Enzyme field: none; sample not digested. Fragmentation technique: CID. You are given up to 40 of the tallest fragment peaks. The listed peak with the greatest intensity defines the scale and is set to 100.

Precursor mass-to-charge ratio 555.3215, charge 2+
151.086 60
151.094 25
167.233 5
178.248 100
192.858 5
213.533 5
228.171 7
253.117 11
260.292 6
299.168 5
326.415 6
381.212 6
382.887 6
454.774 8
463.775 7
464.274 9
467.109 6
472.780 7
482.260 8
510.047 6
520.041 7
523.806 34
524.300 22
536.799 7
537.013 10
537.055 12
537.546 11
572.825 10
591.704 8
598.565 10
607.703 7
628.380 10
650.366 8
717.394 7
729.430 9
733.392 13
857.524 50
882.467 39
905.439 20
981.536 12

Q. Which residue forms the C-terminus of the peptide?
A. F, phenylalanine.

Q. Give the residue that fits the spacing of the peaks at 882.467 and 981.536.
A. The two peaks differ by 99.069; this matches valine (V), residue mass 99.068.

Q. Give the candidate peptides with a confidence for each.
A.
1. KVTWITKSF 99%

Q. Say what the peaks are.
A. 228.171 -> b2, 253.117 -> y2, 381.212 -> y3, 463.775 -> b8-18^2+, 472.780 -> b8^2+, 482.260 -> y4, 628.380 -> b5, 729.430 -> b6, 857.524 -> b7, 882.467 -> y7, 981.536 -> y8

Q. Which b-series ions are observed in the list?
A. b2, b5, b6, b7 and b8.

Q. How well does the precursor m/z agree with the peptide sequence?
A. Error +0.3 ppm vs. calculated m/z 555.3213.

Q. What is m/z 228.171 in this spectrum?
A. At m/z 228.171: b2, corresponding to the first 2 residues (KV), charge 1+.

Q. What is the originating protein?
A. (E3-independent) E2 ubiquitin-conjugating enzyme (UBE2O, Q9C0C9), residues 305 to 313.